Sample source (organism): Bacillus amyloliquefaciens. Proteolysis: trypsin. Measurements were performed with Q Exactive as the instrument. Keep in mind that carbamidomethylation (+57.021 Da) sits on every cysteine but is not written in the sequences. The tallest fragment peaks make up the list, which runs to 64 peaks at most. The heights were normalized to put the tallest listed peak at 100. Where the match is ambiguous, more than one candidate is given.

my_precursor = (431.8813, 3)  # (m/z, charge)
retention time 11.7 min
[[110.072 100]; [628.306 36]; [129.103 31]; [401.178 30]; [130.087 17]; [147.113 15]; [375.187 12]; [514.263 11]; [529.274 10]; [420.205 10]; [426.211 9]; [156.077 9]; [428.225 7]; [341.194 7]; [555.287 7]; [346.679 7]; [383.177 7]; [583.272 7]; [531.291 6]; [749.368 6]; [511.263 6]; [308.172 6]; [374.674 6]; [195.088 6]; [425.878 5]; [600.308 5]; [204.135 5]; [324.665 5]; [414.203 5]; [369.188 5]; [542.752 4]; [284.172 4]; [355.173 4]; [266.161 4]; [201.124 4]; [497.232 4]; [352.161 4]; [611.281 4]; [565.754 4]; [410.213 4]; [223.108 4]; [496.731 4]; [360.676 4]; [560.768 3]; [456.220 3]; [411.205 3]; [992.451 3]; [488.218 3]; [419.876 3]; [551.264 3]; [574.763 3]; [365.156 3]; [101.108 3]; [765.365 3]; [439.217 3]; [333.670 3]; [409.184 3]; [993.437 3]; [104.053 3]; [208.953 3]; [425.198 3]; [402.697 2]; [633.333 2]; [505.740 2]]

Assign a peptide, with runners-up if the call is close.
REDLNHTGSHK [99%]

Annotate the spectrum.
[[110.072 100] imm(H); [628.306 36] b5; [129.103 31] y1-H2O; [401.178 30] b3; [130.087 17] y1-NH3; [147.113 15] y1; [375.187 12] n/a; [514.263 11] b4; [529.274 10] y5; [420.205 10] n/a; [426.211 9] n/a; [156.077 9] n/a; [428.225 7] y4; [341.194 7] n/a; [555.287 7] n/a; [346.679 7] n/a; [383.177 7] n/a; [583.272 7] n/a; [531.291 6] n/a; [749.368 6] n/a; [511.263 6] y5-H2O; [308.172 6] n/a; [374.674 6] b6-NH3^2; [195.088 6] n/a; [425.878 5] precursor-H2O^3; [600.308 5] a5; [204.135 5] n/a; [324.665 5] y6-H2O^2; [414.203 5] n/a; [369.188 5] n/a; [542.752 4] n/a; [284.172 4] y2; [355.173 4] n/a; [266.161 4] y2-H2O; [201.124 4] n/a; [497.232 4] b4-NH3; [352.161 4] n/a; [611.281 4] b5-NH3; [565.754 4] b10-NH3^2; [410.213 4] y4-H2O; [223.108 4] n/a; [496.731 4] b9-H2O^2; [360.676 4] n/a; [560.768 3] n/a; [456.220 3] n/a; [411.205 3] n/a; [992.451 3] b9-H2O; [488.218 3] n/a; [419.876 3] n/a; [551.264 3] n/a; [574.763 3] n/a; [365.156 3] n/a; [101.108 3] imm(K); [765.365 3] b6; [439.217 3] n/a; [333.670 3] y6^2; [409.184 3] n/a; [993.437 3] b9-NH3; [104.053 3] n/a; [208.953 3] n/a; [425.198 3] b7-NH3^2; [402.697 2] n/a; [633.333 2] n/a; [505.740 2] b9^2]

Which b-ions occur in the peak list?
b3, b4, b5, b6 and b9.

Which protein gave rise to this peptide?
Tryptophan synthase beta chain (trpB, A2RH53), residues 80 to 90.